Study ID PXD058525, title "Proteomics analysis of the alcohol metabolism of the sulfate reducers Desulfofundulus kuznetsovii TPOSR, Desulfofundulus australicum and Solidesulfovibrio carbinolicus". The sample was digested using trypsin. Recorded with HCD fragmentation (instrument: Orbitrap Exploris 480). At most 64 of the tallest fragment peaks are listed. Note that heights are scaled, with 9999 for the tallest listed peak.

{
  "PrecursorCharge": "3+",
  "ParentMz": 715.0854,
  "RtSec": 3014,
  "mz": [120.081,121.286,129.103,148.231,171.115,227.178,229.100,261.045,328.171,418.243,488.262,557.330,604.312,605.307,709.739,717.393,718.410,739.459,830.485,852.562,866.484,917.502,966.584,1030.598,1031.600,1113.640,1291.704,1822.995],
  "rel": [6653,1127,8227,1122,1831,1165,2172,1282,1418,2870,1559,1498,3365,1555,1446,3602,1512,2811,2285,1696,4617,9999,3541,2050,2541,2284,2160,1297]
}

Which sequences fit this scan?
IGLKPMVINFLSLLADKDR
Certainty: near certain, 99%
Other contenders: nothing close

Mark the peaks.
imm F at 120.081 | b2 at 171.115 | internal LL at 227.178 | internal PM at 229.100 | internal PMV at 328.171 | y3 at 418.243 | b10++ at 557.330 | y5 at 604.312 | y6 at 717.393 | b7 at 739.459 | y7 at 830.485 | y15++ at 866.484 | y8 at 917.502 | b9 at 966.584 | y9 at 1030.598 | y9 isotope at 1031.600 | b10 at 1113.640 | y11 at 1291.704

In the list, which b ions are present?
b2, b7, b9 and b10.

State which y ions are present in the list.
y3, y5, y6, y7, y8, y9, y11 and y15.

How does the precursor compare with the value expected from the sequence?
+5.1 ppm, based on a calculated m/z of 715.0818.

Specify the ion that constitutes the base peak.
The peak at m/z 917.502 comes from y8, that is, the last 8 residues (SLLADKDR), charge 1+.